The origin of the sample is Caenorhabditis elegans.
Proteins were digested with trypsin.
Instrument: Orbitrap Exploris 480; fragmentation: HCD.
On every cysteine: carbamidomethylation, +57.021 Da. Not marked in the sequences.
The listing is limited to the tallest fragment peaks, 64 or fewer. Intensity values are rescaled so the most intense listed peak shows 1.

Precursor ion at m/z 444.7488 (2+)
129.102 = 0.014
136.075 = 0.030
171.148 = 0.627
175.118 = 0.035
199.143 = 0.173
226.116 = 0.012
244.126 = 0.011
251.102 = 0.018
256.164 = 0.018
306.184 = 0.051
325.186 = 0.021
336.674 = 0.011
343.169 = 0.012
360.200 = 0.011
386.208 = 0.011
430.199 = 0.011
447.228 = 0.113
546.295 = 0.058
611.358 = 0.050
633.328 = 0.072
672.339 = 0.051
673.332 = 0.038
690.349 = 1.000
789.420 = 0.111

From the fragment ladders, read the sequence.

Converting the precursor at m/z 444.7488 (2+) to neutral mass gives 887.483 Da.

y series, read from the C-terminus, starting from water plus a proton (19.018):
y1 175.118: +156.100 = R
y3 360.200: +185.082 = perhaps A + N, or G + Q (order unknown)
y4 447.228: +87.028 = S
y5 546.295: +99.067 = V
y6 633.328: +87.033 = S
y7 690.349: +57.021 = G
y8 789.420: +99.071 = V
Last y ion to whole peptide (MH+): 99.07 = V

b ions read from the N-terminal end; the starting point is a proton (1.007):
b2 199.143: +198.136 = a mass that would fit V + V
b3 256.164: +57.021 = G

So far the sequence reads VVGSVS<185.082>R, with masses in place of the unread parts.

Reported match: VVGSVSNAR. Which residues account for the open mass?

185.082 Da is NA, whose residues add up to 185.080.
The whole peptide comes to 887.482 Da, against 887.483 measured.

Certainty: 99%
Annotated peaks:
* 171.148 = a2
* 175.118 = y1
* 199.143 = b2
* 226.116 = int VGS-H2O
* 244.126 = int VGS
* 256.164 = b3
* 325.186 = b4-H2O
* 336.674 = y7-H2O++
* 343.169 = y3-NH3
* 360.200 = y3
* 386.208 = y8-H2O++
* 430.199 = y4-NH3
* 447.228 = y4
* 546.295 = y5
* 633.328 = y6
* 672.339 = y7-H2O
* 690.349 = y7
* 789.420 = y8